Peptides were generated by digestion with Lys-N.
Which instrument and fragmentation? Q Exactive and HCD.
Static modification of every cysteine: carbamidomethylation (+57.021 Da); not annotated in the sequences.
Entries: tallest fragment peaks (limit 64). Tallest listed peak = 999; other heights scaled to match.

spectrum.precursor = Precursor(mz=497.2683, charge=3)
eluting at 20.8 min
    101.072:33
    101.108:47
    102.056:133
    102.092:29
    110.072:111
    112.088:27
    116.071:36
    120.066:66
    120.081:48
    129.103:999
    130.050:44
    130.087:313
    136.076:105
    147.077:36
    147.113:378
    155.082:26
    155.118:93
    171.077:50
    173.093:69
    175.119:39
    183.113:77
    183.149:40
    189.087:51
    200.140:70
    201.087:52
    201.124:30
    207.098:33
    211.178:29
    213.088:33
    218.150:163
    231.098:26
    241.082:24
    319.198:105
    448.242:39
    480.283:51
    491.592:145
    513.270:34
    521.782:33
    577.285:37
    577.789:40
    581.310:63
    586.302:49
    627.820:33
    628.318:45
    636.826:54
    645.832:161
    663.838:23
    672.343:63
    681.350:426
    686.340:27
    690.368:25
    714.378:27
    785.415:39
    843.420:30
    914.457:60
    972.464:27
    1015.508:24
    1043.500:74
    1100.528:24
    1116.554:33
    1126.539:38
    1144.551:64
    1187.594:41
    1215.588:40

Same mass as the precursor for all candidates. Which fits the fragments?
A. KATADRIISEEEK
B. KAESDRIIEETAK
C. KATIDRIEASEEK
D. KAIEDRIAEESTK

B: KAESDRIIEETAK.

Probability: 99%
Marked peaks: [(101.11, "a1"), (102.06, "imm. E"), (112.09, "imm. R-NH3"), (129.10, "y1-H2O"), (130.09, "y1-NH3"), (147.11, "y1"), (155.08, "internal TA-H2O"), (173.09, "internal TA"), (183.11, "b2-NH3"), (200.14, "b2"), (201.09, "internal AE"), (201.12, "y2-NH3"), (213.09, "internal ET-H2O"), (218.15, "y2"), (231.10, "internal ET"), (319.20, "y3"), (448.24, "y4"), (480.28, "y8++"), (491.59, "p-NH3+++"), (513.27, "b9-NH3++"), (521.78, "b9++"), (577.29, "y5"), (577.79, "b10-NH3++"), (581.31, "y10++"), (586.30, "b10++"), (627.82, "b11-H2O++"), (628.32, "b11-NH3++"), (636.83, "b11++"), (645.83, "y11++"), (663.84, "b12-NH3++"), (672.34, "b12++"), (681.35, "y12++"), (690.37, "y6")]